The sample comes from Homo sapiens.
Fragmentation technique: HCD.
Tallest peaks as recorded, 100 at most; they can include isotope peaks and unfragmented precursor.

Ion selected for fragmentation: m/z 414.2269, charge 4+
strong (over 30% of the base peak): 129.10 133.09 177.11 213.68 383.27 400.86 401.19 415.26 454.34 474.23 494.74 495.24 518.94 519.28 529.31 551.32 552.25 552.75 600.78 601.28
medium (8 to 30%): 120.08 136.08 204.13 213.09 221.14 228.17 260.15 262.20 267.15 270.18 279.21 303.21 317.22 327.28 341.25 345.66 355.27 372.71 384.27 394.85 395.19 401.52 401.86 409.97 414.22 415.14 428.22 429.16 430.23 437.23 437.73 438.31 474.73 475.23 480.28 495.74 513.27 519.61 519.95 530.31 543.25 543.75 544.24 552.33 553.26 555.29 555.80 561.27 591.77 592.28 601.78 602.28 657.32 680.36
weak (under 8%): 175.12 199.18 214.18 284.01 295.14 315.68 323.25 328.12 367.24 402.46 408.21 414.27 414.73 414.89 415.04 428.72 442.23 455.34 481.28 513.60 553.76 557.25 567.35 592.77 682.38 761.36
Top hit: VKLLPDDENTPEKR (confidence 99%)
Calculated mass: 1652.8733 Da | Mass error: +3.1 ppm | Cleavages seen: 12 of 13 | Organism: Homo sapiens
Assigned peaks: y1 at 175.12 | y2 at 303.21 | y4 at 529.31 | y5^2 at 315.68 | y6^2 at 372.71 | y7^2 at 437.23 | y8^2 at 494.74 | y9^2 at 552.25 | y10^2 at 600.78 | y10^3 at 400.86 | y11^2 at 657.32 | y13^3 at 518.94 | b2 at 228.17 | b3 at 341.25 | b4 at 454.34 | y7-18^2 at 428.22 | y9-18^2 at 543.25 | y10-18^2 at 591.77 | b3-18 at 323.25 | p-17^4 at 409.97 | int. PDD at 328.12 | int. KLL at 355.27 | y10^3 isotope at 401.19 | y10^3 2nd isotope at 401.52 | y10^3 3rd isotope at 401.86 | y7-18^2 isotope at 428.72 | y7^2 isotope at 437.73 | b4 isotope at 455.34 | y8^2 isotope at 495.24 | y8^2 2nd isotope at 495.74 | y13^3 isotope at 519.28 | y13^3 2nd isotope at 519.61 | y13^3 3rd isotope at 519.95 | y4 isotope at 530.31 | y9^2 isotope at 552.75 | y9^2 2nd isotope at 553.26 | y9^2 3rd isotope at 553.76 | y10-18^2 isotope at 592.28 | y10-18^2 2nd isotope at 592.77 | y10^2 isotope at 601.28 | y10^2 2nd isotope at 601.78 | y10^2 3rd isotope at 602.28